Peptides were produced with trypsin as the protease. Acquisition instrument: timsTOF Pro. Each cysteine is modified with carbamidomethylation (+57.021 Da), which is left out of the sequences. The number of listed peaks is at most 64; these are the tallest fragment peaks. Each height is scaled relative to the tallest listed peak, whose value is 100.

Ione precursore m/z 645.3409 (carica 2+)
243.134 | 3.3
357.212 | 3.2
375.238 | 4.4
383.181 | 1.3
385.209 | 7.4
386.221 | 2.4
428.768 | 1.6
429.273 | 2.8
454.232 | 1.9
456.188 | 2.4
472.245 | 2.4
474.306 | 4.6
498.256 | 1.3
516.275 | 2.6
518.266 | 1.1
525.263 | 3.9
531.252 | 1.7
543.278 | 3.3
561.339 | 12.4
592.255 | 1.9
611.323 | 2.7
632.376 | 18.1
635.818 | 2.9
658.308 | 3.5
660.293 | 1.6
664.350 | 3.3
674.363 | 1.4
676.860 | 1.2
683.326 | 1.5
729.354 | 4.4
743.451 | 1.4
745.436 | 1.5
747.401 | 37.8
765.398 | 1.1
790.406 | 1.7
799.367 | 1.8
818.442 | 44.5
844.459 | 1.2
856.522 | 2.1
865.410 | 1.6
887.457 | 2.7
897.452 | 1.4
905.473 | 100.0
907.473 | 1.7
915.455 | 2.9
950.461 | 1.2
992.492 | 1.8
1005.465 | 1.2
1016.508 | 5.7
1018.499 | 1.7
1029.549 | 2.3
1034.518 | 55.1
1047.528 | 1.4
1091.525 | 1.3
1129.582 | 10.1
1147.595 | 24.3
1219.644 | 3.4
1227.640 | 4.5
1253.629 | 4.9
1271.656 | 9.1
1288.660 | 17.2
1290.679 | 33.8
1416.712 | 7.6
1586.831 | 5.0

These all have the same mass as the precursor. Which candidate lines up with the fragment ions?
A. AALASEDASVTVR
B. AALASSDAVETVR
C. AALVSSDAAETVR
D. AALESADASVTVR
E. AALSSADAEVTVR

AALESADASVTVR, option D. Matches (b and y ions) = 12 for A, 5 for B, 5 for C, 16 for D and 6 for E.

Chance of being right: 99%
Fragment annotation:
y3+ 375.238
y4+ 474.306
y5+ 561.339
y6+ 632.376
y7+ 747.401
y8+ 818.442
y9+ 905.473
y10+ 1034.518
y11+ 1147.595
b4+ 385.209
b5+ 472.245
b6+ 543.278
b7+ 658.308
b8+ 729.354
b10+ 915.455
b11+ 1016.508
y9-H2O+ 887.457
y11-H2O+ 1129.582
b5-H2O+ 454.232
b6-H2O+ 525.263
b10-H2O+ 897.452
int(LE) 243.134